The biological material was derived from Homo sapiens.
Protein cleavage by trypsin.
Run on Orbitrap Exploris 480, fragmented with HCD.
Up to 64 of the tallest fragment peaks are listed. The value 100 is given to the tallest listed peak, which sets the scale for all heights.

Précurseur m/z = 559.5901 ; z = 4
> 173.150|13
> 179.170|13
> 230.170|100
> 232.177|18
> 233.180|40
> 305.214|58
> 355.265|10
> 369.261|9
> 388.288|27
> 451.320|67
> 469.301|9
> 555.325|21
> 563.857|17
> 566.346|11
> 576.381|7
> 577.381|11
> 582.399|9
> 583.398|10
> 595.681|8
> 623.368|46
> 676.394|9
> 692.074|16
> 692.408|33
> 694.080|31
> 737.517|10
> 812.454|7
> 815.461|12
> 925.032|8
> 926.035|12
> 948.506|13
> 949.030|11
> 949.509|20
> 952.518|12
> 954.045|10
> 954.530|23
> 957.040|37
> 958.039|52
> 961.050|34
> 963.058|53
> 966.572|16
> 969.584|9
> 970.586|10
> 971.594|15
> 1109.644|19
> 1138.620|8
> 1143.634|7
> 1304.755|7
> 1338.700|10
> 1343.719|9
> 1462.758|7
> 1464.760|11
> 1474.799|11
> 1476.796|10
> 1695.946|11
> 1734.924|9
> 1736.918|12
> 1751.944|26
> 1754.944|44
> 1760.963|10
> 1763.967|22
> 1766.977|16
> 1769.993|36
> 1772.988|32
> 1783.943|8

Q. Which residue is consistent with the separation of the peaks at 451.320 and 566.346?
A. Gap 115.026: aspartate (D), residue mass 115.027.

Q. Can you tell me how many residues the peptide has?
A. It contains 10 residues.

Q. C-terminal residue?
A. Lysine (K).

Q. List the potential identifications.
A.
#1 [TMTpro]-K[TMTpro]AEGDAK[TMTpro]GDK[TMTpro]: 0.99

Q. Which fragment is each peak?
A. y_1 = 451.320, y_2 = 566.346, y_3 = 623.368, y_5++ = 563.857, b_1 = 737.517, b_1++ = 369.261, b_3++ = 469.301, b_5 = 1109.644, b_5++ = 555.325, b_9+++ = 595.681, whole tag = 305.214

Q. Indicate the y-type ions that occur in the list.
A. y1, y2, y3 and y5.